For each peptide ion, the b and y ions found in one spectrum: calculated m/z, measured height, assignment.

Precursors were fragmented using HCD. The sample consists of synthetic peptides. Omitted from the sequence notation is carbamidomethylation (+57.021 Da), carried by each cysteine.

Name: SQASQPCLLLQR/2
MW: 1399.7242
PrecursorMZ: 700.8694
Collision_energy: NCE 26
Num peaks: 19
175.1190 3 y1
216.0979 33 b2
287.1350 23 b3
303.1775 5 y2
374.1670 8 b4
416.2616 8 y3
450.2602 5 y7++
502.2256 11 b5
514.2895 2 y8++
529.3456 5 y4
593.3240 3 y10++
642.4297 2 y5
802.4604 3 y6
899.5131 100 y7
985.4772 2 b9
1027.5717 12 y8
1098.5612 1 b10
1114.6038 18 y9
1185.6409 20 y10

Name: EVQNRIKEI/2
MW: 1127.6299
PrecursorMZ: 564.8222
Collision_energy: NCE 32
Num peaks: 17
132.1019 11 y1
229.1183 18 b2
261.1445 9 y2
357.1768 5 b3
389.2395 24 y3
434.7536 13 b7++
450.7667 24 y7++
499.2749 100 b8++
500.3009 19 y8++
502.3235 2 y4
627.3209 28 b5
658.4246 9 y5
740.4050 31 b6
772.4676 45 y6
868.4999 68 b7
900.5261 98 y7
997.5425 15 b8

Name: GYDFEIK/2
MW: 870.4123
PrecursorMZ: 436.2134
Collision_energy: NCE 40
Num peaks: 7
147.1128 94 y1
221.0921 21 b2
260.1969 100 y2
336.1190 6 b3
389.2395 12 y3
536.3079 21 y4
651.3348 29 y5

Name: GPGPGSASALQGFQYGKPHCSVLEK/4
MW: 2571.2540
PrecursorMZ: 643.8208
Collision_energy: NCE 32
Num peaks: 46
147.1128 25 y1
155.0815 31 b2
212.1030 18 b3
276.1554 11 y2
309.1557 10 b4
366.1772 7 b5
389.2395 15 y3
436.7184 6 y7++
439.8922 2 y11+++
453.2092 6 b6
482.5784 2 y12+++
485.2448 26 y8++
488.3079 3 y4
524.2463 6 b7
531.6012 6 y13+++
549.2922 6 y9++
550.6083 7 y14+++
577.8030 27 y10++
611.2784 9 b8
659.3347 66 y11++
682.3155 73 b9
707.3580 3 y19+++
723.3639 29 y12++
735.3705 15 y6
736.3687 7 y20+++
766.3759 4 b23+++
787.7267 7 y22+++
795.3995 32 b10
796.8981 26 y13++
802.3968 3 b17++
806.7339 8 y23+++
809.3901 6 b24+++
825.4089 100 y14++
872.4294 12 y7
889.4382 27 y15++
919.4526 2 b19++
923.4581 5 b11
945.9802 8 y16++
969.4822 64 y8
980.4796 12 b12
981.4987 12 y17++
1025.0148 5 y18++
1060.5333 5 y19++
1104.0493 2 y20++
1154.5986 15 y10
1317.6620 6 y11

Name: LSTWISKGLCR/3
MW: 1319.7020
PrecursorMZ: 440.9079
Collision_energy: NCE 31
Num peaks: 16
175.1190 6 y1
201.1234 10 b2
317.1787 5 y5++
335.1496 5 y2
360.6947 12 y6++
417.2367 16 y7++
448.2337 4 y3
488.2504 4 b4
505.2551 49 y4
510.2764 26 y8++
560.8002 14 y9++
604.3162 29 y10++
633.3501 21 y5
720.3821 100 y6
833.4662 51 y7
1019.5455 9 y8

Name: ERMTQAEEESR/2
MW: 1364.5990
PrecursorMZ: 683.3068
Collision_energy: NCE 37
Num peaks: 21
175.1190 31 y1
262.1510 100 y2
286.1510 19 b2
359.1711 2 b6++
391.1936 22 y3
417.1915 4 b3
423.6924 2 b7++
518.2391 5 b4
520.2361 26 y4
618.7855 75 y10++
646.2977 11 b5
649.2787 17 y5
717.3348 15 b6
720.3159 35 y6
846.3774 34 b7
848.3745 22 y7
949.4221 37 y8
975.4200 42 b8
1080.4626 48 y9
1104.4626 43 b9
1191.4946 8 b10

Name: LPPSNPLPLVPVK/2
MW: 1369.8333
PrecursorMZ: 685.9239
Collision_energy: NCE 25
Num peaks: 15
147.1128 2 y1
211.1441 20 b2
308.1969 1 b3
343.2340 15 y3
395.2289 2 b4
509.2718 9 b5
580.8555 17 y11++
629.3819 100 y12++
652.4392 5 y6
719.4086 3 b7
862.5760 14 y8
976.6190 3 y9
1028.6139 7 b10
1063.6510 3 y10
1160.7037 41 y11

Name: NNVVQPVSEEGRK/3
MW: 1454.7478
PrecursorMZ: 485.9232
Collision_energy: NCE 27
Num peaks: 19
229.0931 56 b2
328.1616 30 b3
353.1799 7 y6++
360.2354 5 y3
402.7141 2 y7++
427.2299 5 b4
451.2405 100 y8++
489.2780 6 y4
515.2698 36 y9++
555.2885 8 b5
564.8040 87 y10++
614.3383 50 y11++
618.3206 7 y5
652.3413 2 b6
671.3597 10 y12++
705.3526 38 y6
804.4210 3 y7
901.4738 66 y8
1029.5323 5 y9

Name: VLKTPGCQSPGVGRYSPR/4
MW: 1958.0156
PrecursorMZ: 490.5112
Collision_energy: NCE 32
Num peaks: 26
175.1190 3 y1
213.1598 11 b2
272.1717 1 y2
330.1823 12 y9+++
341.2547 1 b3
359.1930 2 y10+++
368.1985 2 y6++
417.7327 1 y7++
442.3024 4 b4
446.2434 12 y8++
455.2227 2 y12+++
486.2526 10 b9++
494.7698 98 y9++
506.5808 50 y14+++
538.2858 55 y10++
540.2633 12 y15+++
582.9617 23 y16+++
596.3766 1 b6
602.3151 27 y11++
620.6564 6 y17+++
682.3304 11 y12++
710.8411 18 y13++
756.4073 2 b7
759.3676 100 y14++
809.8914 29 y15++
971.4979 2 b9

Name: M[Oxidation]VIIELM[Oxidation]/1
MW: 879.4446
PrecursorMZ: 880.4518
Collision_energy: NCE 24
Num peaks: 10
166.0532 5 y1
247.1111 8 b2
279.1373 13 y2
360.1952 49 b3
408.1799 21 y3
473.2792 63 b4
521.2640 59 y4
602.3218 100 b5
634.3480 22 y5
715.4059 95 b6